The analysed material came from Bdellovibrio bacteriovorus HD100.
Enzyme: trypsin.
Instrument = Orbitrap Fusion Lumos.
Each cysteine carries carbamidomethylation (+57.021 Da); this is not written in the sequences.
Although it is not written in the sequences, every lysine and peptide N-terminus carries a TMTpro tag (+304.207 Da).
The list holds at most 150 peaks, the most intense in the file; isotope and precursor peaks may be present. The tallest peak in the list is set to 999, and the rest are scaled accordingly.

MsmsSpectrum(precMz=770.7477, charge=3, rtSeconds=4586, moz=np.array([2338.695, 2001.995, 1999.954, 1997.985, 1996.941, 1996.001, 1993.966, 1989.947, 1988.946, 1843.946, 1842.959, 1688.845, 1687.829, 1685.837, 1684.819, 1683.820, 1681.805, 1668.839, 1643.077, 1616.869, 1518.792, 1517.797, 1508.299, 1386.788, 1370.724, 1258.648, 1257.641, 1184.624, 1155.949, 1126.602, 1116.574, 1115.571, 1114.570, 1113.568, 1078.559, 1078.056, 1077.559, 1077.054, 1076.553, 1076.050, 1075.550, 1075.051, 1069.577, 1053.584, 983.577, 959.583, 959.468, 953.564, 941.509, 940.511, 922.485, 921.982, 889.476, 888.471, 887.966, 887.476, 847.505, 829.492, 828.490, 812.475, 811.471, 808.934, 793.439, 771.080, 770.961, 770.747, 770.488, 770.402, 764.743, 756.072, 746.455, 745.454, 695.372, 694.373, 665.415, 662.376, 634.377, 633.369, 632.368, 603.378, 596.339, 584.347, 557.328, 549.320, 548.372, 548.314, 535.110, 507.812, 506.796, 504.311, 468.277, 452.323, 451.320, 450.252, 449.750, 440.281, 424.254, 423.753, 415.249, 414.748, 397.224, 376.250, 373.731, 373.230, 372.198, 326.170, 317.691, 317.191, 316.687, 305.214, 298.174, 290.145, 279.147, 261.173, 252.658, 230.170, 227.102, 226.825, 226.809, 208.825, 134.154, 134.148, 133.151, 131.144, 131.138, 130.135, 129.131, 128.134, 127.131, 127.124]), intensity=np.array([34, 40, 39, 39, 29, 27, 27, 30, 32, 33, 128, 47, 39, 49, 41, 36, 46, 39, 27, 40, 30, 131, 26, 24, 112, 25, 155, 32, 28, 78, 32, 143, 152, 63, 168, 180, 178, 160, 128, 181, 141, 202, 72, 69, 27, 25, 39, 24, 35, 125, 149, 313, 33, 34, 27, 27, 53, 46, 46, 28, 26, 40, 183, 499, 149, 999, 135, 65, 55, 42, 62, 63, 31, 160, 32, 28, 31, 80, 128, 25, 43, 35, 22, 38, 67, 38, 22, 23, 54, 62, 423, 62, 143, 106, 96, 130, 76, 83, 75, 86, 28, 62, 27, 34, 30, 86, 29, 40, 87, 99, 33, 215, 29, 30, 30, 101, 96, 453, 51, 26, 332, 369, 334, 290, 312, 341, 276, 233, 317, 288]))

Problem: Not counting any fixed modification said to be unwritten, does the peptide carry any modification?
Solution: The answer is no.

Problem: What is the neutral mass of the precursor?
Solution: The expression (m/z − 1.00728) × 3 evaluates to 2309.221 Da.

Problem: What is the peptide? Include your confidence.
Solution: YPEVFIMTSTKDDR [99%]

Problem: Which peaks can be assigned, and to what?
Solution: 770.747 -> precursor^3+, 771.080 -> precursor^3+ M+1, 468.277 -> b1, 134.148 -> reporter, 130.135 -> reporter, 133.151 -> reporter, 134.154 -> reporter, 127.131 -> reporter, 921.982 -> y13^2+, 131.138 -> reporter, 131.144 -> reporter, 127.124 -> reporter, 129.131 -> reporter, 128.134 -> reporter, 290.145 -> y2, 793.439 -> b4, 694.373 -> b3, 1257.641 -> y8, 922.485 -> y13^2+ M+1, 1517.797 -> y10, 440.281 -> a1, 1842.959 -> y13, 940.511 -> b5, 1370.724 -> y9, 305.214 -> tag ion, 326.170 -> internal PEV, 1126.602 -> y7, 1053.584 -> b6, 764.743 -> precursor-H2O^3+, 1616.869 -> y11, 808.934 -> y11^2+, 941.509 -> b5 M+1, 1184.624 -> b7, 695.372 -> b3 M+1, 1518.792 -> y10 M+1, 1258.648 -> y8 M+1

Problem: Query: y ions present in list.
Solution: y2, y7, y8, y9, y10, y11 and y13.

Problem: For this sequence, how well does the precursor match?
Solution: From the calculated m/z, 770.7480, an error of -0.4 ppm follows.